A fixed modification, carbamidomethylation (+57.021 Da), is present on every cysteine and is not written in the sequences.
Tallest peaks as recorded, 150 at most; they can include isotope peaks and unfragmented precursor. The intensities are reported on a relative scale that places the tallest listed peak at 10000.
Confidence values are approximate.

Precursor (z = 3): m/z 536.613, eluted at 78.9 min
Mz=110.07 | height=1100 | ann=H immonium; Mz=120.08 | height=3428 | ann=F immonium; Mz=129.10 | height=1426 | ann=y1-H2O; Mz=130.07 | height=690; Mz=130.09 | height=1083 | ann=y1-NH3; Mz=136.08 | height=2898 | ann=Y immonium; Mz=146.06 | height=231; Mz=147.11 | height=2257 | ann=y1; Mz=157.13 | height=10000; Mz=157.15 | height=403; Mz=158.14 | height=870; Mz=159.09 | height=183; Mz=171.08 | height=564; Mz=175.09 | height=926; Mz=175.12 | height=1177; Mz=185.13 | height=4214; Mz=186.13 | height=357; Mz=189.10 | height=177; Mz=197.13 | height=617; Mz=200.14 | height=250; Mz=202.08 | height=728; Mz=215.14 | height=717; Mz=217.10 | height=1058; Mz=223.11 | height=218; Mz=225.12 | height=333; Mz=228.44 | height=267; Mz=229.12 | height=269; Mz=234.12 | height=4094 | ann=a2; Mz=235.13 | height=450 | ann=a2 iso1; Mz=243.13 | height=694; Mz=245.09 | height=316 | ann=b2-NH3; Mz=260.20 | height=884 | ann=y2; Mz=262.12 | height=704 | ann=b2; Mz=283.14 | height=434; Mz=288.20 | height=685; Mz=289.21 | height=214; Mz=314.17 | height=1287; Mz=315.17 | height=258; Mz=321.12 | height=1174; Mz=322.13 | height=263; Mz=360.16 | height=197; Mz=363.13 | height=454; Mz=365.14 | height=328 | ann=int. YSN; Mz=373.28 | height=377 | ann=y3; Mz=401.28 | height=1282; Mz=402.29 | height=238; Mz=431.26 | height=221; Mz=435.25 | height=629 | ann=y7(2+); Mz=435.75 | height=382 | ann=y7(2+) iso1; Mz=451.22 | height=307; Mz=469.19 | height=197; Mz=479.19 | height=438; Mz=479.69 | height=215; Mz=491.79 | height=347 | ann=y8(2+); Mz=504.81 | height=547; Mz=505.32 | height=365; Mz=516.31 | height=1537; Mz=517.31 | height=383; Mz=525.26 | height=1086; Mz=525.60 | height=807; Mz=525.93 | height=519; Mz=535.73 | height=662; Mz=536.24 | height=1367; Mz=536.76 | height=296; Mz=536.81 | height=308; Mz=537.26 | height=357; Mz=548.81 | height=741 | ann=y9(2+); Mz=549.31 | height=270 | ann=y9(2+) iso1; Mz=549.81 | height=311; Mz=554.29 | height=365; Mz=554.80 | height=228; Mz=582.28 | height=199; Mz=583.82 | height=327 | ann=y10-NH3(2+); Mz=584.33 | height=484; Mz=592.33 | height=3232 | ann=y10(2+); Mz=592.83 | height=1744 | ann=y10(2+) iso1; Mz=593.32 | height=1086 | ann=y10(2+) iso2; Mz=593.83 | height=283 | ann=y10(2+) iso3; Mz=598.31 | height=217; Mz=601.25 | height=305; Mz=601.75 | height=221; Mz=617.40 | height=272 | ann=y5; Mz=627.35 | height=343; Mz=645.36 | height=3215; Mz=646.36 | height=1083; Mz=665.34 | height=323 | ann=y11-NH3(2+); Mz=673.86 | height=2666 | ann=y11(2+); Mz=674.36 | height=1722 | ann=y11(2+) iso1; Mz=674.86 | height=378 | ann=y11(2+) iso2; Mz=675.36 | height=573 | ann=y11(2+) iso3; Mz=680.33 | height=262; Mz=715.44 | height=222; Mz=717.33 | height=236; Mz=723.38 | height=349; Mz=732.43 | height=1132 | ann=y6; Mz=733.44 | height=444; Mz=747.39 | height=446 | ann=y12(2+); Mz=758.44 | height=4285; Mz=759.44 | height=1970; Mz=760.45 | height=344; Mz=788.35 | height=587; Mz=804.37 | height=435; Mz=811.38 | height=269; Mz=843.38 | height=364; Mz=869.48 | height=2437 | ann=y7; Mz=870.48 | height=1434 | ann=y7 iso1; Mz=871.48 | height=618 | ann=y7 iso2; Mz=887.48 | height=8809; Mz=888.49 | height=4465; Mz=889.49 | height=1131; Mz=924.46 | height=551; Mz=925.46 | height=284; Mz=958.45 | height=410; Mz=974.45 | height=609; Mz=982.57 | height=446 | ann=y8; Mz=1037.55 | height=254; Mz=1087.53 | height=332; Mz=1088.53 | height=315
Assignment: NFYSNLHDIMLLK (secure)
Molecular formula: C74H114N18O20S | Matched intensity: 35% | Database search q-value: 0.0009 | Organism: Rattus norvegicus | Precursor neutral mass: 1606.817 Da | Cleavage: one end was not made by the enzyme

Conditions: The sample derives from Rattus norvegicus. Conditions of this sample: material: decellularized polycaprolactone fiber reinforced biotube. The peptides result from digestion with trypsin. Instrument = Orbitrap Fusion; fragmentation = HCD.